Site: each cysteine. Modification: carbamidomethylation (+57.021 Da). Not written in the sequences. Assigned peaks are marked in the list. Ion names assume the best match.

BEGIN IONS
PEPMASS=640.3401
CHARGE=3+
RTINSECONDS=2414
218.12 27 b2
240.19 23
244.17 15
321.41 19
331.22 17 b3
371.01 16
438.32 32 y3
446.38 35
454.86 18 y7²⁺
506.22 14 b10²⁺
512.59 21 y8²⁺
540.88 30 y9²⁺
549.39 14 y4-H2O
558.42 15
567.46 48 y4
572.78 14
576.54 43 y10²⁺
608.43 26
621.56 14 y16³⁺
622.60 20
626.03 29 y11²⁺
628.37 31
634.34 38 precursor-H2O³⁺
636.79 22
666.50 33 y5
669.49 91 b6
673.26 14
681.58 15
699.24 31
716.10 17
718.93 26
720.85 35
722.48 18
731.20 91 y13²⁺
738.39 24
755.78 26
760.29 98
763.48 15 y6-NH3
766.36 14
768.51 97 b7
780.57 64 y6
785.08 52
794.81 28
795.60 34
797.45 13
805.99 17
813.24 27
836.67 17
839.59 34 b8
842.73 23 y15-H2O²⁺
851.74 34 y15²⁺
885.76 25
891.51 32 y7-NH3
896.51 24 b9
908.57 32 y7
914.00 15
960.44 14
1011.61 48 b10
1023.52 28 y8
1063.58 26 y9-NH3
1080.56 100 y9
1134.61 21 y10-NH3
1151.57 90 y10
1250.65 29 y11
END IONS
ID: GCLKPIVAGDQNVEYKK
Match probability: 0.99
Competing matches: none
Mass error: +0.1 ppm
Bond coverage: 13 of 16
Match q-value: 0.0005
Neutral mass: 1917.998 Da

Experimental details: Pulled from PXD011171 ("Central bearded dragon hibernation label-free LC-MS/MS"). Derived from Pogona vitticeps. Proteins were proteolysed with trypsin. For these measurements the instrument was Orbitrap Fusion Lumos. MS2 resolution: low (0.5 m/z tolerance).